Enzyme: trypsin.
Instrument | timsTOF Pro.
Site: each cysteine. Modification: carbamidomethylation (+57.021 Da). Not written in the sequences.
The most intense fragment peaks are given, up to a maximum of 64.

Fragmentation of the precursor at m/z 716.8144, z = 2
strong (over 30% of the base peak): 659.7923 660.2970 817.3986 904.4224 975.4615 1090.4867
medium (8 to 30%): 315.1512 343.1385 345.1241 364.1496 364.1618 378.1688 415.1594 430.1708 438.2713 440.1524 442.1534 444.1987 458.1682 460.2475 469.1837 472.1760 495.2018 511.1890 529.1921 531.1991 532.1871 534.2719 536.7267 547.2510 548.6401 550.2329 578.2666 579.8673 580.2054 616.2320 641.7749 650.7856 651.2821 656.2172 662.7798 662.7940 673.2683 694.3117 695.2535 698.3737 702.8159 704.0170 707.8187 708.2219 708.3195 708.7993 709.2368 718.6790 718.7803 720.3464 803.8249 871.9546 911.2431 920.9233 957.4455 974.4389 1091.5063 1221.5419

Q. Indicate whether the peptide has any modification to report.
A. No modification to report.

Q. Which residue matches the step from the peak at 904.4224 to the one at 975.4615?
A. The match is alanine (A): gap 71.0391, residue mass 71.0371.

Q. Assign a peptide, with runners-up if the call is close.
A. GGPMDASVEEEGVR [almost certain]

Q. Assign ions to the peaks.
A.
- y8, 904.4224
- y9, 975.4615
- y10, 1090.4867
- y12^2 13C, 660.2970
- y12^2, 659.7923
- y7, 817.3986
- b5-H2O, 440.1524
- b5, 458.1682
- y4, 460.2475
- y9-H2O, 957.4455
- y11, 1221.5419
- b6-H2O, 511.1890
- b7, 616.2320
- b4, 343.1385
- int PMDA, 415.1594
- a5, 430.1708
- y12-NH3^2, 651.2821
- y12-H2O^2, 650.7856
- y8-NH3^2, 444.1987
- b6, 529.1921
- p-H2O^2, 707.8187

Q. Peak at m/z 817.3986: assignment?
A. That peak, m/z 817.3986, is y7: the last 7 residues (VEEEGVR), charge 1+.

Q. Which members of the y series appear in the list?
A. y4, y7, y8, y9, y10, y11 and y12.